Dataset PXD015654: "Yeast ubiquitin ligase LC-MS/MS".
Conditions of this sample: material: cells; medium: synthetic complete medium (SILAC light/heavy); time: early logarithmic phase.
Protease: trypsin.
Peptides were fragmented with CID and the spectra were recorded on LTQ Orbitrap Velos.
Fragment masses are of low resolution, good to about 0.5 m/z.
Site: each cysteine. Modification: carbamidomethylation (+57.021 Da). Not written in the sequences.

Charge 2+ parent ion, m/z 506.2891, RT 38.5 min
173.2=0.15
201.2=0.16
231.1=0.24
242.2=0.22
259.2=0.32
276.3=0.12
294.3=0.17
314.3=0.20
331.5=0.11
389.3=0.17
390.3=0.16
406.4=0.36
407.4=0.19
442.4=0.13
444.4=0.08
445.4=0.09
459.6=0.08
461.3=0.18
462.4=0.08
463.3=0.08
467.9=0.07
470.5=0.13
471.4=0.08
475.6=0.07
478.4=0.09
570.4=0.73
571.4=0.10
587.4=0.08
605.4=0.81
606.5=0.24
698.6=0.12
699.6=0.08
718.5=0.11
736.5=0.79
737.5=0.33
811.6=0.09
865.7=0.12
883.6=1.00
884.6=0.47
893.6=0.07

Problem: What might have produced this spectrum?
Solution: {"KFMPTLFK": "confident, 99%"}

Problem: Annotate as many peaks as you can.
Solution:
y2	294.3
y3	407.4
y6	736.5
y7	883.6
y7^2+	442.4
b2	276.3
b6	718.5
b2-17	259.2
b3-18 or y3-18	389.3
y5 or b5	605.4
y6 isotope	737.5
y7 isotope	884.6

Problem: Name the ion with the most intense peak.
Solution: The ion at m/z 883.6 is y7, corresponding to the last 7 residues (FMPTLFK), charge 1+.

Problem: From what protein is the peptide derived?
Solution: V-type proton ATPase subunit H (VMA13, P41807), residues 209 to 216.